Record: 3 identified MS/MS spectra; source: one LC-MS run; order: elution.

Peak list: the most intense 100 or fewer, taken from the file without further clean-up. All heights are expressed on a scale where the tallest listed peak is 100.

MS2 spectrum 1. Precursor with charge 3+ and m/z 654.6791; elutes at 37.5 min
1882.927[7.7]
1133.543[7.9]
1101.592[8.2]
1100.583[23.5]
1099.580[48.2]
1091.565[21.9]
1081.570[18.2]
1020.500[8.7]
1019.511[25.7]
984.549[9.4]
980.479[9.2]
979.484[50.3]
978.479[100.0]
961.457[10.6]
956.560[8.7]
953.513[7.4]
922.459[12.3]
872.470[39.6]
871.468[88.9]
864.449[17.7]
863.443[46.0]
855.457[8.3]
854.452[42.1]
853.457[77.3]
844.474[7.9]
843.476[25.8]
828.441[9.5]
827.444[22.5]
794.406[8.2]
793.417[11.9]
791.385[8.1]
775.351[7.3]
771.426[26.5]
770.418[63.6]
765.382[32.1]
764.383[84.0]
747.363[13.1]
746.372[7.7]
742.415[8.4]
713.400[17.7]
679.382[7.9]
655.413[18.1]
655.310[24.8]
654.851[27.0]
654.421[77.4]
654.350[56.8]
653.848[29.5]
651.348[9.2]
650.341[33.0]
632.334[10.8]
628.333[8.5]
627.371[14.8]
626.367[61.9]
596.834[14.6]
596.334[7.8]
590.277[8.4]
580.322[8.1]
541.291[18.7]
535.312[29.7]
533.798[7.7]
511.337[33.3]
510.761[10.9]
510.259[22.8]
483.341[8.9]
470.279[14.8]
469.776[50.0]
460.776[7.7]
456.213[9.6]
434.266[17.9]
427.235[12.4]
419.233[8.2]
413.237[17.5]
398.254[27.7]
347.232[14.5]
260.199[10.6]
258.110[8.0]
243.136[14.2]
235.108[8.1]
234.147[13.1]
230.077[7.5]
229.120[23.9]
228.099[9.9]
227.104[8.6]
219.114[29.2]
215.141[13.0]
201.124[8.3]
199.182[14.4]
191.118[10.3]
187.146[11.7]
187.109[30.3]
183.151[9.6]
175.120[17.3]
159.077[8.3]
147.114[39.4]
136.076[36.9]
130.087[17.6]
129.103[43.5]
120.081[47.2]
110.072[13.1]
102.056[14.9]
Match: RQLIDSGTIDVNDTSSLK
Est. probability: 99%
Also possible: none in contention
PTMs: none | Calculated monoisotopic mass: 1961.0065 Da | Precursor error: +4.5 ppm
Explained peaks:
* 978.479 = y9
* 871.468 = b8
* 764.383 = y7
* 853.457 = b8-H2O
* 770.418 = b7
* 626.367 = b5
* 979.484 = y9+i
* 1099.580 = b10
* 863.443 = y8
* 129.103 = y1-H2O
* 872.470 = b8+i
* 147.114 = y1
* 511.337 = b4
* 650.341 = y6
* 765.382 = y7+i
* 535.312 = y5
* 398.254 = b3
* 771.426 = b7+i
* 843.476 = a8
* 229.120 = int. ID
* 1100.583 = b10+i
* 1091.565 = y10
* 541.291 = b10-H2O^2
* 1081.570 = b10-H2O
* 434.266 = y4
* 864.449 = y8+i
* 713.400 = b6
* 130.087 = y1-NH3
* 627.371 = b5+i
* 347.232 = y3
* 747.363 = y7-NH3
* 215.141 = int. TI
* 427.235 = b8-H2O^2
* 187.146 = int. TI-CO
* 632.334 = y6-H2O
* 961.457 = y9-NH3
* 260.199 = y2
* 191.118 = b3-NH3^2
* 984.549 = b9
* 651.348 = y6+i
* 483.341 = a4
* 956.560 = a9
* 159.077 = int. GT
* 201.124 = int. SL
* 1101.592 = b10+2i
* 844.474 = a8+i
* 746.372 = y7-H2O
* 230.077 = int. ND

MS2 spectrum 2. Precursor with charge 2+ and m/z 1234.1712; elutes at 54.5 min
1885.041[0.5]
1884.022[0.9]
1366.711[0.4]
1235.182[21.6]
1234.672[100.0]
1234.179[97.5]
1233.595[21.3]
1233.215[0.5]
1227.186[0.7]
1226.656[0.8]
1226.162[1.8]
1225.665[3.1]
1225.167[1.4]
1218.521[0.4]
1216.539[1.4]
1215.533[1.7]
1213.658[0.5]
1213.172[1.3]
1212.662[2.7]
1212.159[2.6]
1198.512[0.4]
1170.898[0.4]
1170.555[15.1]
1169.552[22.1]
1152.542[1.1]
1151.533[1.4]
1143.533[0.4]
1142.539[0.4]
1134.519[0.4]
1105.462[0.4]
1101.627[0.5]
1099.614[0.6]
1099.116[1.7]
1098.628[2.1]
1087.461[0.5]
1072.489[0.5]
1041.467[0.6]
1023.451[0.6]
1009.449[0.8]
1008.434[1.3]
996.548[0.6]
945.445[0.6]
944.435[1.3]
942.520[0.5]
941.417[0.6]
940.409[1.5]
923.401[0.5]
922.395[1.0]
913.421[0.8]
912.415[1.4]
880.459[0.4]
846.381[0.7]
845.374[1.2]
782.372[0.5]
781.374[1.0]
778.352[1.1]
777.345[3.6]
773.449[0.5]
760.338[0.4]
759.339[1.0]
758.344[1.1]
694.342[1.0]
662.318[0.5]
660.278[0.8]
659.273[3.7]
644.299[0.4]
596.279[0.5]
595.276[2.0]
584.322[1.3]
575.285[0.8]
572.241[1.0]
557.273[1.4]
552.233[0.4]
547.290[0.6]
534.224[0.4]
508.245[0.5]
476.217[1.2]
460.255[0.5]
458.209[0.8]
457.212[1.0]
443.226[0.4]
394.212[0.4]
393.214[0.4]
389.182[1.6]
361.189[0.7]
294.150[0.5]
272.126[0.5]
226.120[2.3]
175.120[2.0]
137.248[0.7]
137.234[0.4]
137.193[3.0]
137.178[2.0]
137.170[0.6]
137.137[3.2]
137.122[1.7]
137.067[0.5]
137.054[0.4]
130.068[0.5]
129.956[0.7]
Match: AAEVGRPQSQQTINLTTLVVGER
Est. probability: 90%
Also possible: none in contention
PTMs: none | Calculated monoisotopic mass: 2466.3190 Da | Precursor error: +3.6 ppm
Explained peaks:
* 1234.672 = prec^2+i
* 1234.179 = prec^2
* 1235.182 = prec^2+2i
* 1225.665 = prec-NH3^2
* 1098.628 = y20^2
* 175.120 = y1
* 1226.162 = prec-NH3^2+i
* 1225.167 = prec-H2O^2
* 584.322 = b6
* 1884.022 = y17
* 1226.656 = prec-NH3^2+2i
* 361.189 = y3
* 1885.041 = y17+i
* 460.255 = y4
* 272.126 = b3
* 1101.627 = y10
* 942.520 = y17^2
* 773.449 = y7
* 443.226 = y4-NH3
* 1366.711 = b13

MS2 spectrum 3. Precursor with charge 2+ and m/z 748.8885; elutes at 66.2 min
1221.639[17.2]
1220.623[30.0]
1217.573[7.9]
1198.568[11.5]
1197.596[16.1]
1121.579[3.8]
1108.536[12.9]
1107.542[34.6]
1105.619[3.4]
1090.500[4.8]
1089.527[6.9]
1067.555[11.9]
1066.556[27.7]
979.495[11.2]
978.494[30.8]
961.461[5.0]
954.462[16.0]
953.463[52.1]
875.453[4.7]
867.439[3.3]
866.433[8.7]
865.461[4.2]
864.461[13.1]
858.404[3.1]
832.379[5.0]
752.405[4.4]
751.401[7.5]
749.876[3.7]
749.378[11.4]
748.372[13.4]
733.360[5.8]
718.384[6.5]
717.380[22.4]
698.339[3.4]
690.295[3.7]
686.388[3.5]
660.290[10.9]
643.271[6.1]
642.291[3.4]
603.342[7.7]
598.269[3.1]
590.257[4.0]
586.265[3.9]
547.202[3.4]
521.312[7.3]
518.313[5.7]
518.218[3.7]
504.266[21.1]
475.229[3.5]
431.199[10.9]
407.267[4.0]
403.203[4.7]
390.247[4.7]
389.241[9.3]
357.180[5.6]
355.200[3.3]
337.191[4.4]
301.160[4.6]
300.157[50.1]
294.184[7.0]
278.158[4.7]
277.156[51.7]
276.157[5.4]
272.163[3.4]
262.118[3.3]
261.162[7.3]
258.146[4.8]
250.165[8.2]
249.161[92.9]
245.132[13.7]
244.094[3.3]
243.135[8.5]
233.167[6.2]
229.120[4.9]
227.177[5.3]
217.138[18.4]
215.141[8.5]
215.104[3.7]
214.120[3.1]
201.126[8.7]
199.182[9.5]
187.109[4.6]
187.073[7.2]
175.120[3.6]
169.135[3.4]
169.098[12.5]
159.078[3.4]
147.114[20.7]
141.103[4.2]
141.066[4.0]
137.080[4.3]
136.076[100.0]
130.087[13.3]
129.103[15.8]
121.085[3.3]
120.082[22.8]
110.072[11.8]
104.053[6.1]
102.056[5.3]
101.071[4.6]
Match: YLLENFNVDLEK
Est. probability: 99%
Also possible: none in contention
PTMs: none | Calculated monoisotopic mass: 1495.7559 Da | Precursor error: +4.4 ppm
Explained peaks:
* 136.076 = imm(Y)
* 249.161 = a2
* 277.156 = b2
* 1107.542 = y9
* 978.494 = y8
* 1220.623 = y10
* 120.082 = imm(F)
* 717.380 = y6
* 504.266 = y4
* 147.114 = y1
* 129.103 = y1-H2O
* 130.087 = y1-NH3
* 864.461 = y7
* 1108.536 = y9+i
* 979.495 = y8+i
* 199.182 = int. LL-CO
* 389.241 = y3
* 201.126 = int. DL-CO
* 215.141 = int. LE-CO
* 243.135 = int. LE
* 250.165 = a2+i
* 603.342 = y5
* 1089.527 = y9-H2O
* 718.384 = y6+i
* 357.180 = int. LEN
* 276.157 = y2
* 102.056 = imm(E)
* 227.177 = int. LL
* 961.461 = y8-NH3
* 229.120 = int. DL
* 258.146 = y2-H2O
* 1090.500 = y9-NH3
* 278.158 = b2+i
* 390.247 = y3+i
* 187.109 = int. VD-CO
* 137.080 = imm(Y)+i
* 865.461 = y7+i
* 215.104 = int. VD
* 262.118 = int. NF
* 121.085 = imm(F)+i
* 244.094 = int. EN
* 214.120 = int. NV

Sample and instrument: Sample: Saccharomyces cerevisiae. Conditions of this sample: material: mitochondria; genotype: fmp40 deletion; method: Orbitrap Exploris 480, DDA positive mode. Proteolytic enzyme: trypsin. Spectra were acquired by HCD fragmentation.